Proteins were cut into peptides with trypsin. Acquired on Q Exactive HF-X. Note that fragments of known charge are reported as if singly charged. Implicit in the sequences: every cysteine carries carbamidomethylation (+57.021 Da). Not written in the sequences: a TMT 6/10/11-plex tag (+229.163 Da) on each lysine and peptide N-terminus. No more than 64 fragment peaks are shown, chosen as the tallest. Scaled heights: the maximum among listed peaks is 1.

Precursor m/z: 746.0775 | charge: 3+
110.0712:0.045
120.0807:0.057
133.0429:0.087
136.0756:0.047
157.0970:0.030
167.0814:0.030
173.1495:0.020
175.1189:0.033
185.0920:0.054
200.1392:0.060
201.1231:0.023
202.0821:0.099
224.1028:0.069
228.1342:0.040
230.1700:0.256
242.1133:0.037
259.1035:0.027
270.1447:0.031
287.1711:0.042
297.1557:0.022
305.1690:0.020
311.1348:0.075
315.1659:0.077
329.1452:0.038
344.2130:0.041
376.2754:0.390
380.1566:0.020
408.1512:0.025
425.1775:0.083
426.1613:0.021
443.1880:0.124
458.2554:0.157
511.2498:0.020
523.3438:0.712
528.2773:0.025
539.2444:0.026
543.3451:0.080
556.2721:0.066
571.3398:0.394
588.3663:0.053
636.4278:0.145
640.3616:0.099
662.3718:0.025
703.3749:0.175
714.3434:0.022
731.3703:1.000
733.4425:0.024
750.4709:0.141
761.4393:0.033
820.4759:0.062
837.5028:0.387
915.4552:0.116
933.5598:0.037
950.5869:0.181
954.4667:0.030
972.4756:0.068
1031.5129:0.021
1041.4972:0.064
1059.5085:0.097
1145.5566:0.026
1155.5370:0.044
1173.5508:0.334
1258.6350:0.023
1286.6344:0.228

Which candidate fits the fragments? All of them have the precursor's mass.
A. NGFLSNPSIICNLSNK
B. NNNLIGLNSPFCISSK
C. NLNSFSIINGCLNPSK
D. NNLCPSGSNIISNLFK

It's D: NNLCPSGSNIISNLFK.

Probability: 99%
Peak identities:
immonium F 120.0807
immonium C(cam) 133.0429
int PS-28 157.0970
int PS-18 167.0814
int PS 185.0920
int NL-28 200.1392
int IS 201.1231
int SN 202.0821
int PSG-18 224.1028
int NL 228.1342
tag ion 230.1700
int PSG 242.1133
int GSN 259.1035
int SNI-18 297.1557
int SNI 315.1659
int PSGS 329.1452
b1 344.2130
y1 376.2754
int PSGSN 443.1880
b2 458.2554
y2 523.3438
a3 543.3451
int PSGSNI 556.2721
b3 571.3398
y3 636.4278
a4 703.3749
b4-17 714.3434
b4 731.3703
y4-17 733.4425
y4 750.4709
y5-17 820.4759
y5 837.5028
b6 915.4552
y6-17 933.5598
y6 950.5869
b7-18 954.4667
b7 972.4756
a8 1031.5129
b8-18 1041.4972
b8 1059.5085
a9 1145.5566
b9-18 1155.5370
b9 1173.5508
a10 1258.6350
b10 1286.6344